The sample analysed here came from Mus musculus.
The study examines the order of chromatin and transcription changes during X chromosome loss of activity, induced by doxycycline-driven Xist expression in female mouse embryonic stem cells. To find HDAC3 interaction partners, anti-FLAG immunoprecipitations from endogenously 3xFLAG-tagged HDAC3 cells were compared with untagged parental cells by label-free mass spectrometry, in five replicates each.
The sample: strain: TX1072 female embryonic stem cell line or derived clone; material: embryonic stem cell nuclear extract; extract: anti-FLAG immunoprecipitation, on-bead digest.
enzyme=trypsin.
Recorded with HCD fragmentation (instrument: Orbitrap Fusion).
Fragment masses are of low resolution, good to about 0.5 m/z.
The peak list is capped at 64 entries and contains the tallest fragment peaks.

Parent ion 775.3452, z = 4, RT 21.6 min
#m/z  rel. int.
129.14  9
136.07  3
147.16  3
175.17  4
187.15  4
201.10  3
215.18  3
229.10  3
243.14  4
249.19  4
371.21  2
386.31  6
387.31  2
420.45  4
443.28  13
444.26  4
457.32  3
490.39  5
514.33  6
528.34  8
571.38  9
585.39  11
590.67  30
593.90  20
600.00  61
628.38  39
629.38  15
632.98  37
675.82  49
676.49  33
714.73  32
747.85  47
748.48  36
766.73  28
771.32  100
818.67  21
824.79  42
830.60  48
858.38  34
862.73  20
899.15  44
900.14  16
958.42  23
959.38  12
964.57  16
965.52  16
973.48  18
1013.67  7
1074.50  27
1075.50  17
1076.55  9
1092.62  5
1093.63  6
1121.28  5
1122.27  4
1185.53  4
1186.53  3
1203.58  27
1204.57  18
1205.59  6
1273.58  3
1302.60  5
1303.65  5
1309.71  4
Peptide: RAGAGDEADDERSELSHVETDTEGGAGPGGR
Conf.: confident, 99%
Not ruled out: -
Modifications: none | Share of listed intensity explained: 64% | Bond coverage: 15 of 30 | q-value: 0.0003 | Species: Mus musculus | Measured neutral mass: 3097.352 Da | Stretches of unproven order: R1-D6, E7-D10, E11-S13, E14-S16, T22-E23, P28-G30
Interpreted peaks: a1 = 129.14, y1 = 175.17, y2-NH3 = 215.18, y4 = 386.31, y5 = 443.28, y5 isotope = 444.26, y6 = 514.33, b6 = 528.34, y7 = 571.38, y18+++ = 590.67, b17+++ = 600.00, y8 = 628.38, b18+++ = 632.98, b19+++ = 675.82, y21+++ = 714.73, b21+++ = 747.85, b23+++ = 824.79, b16++ = 830.60, y10 = 858.38, b25+++ = 862.73, b17++ = 899.15, b10 = 958.42, b10 isotope = 959.38, y11 = 973.48, y12 = 1074.50, y12 isotope = 1075.50, b21++ = 1121.28, y13-H2O = 1185.53, y13 = 1203.58, y13 isotope = 1204.57, y14 = 1302.60, y14 isotope = 1303.65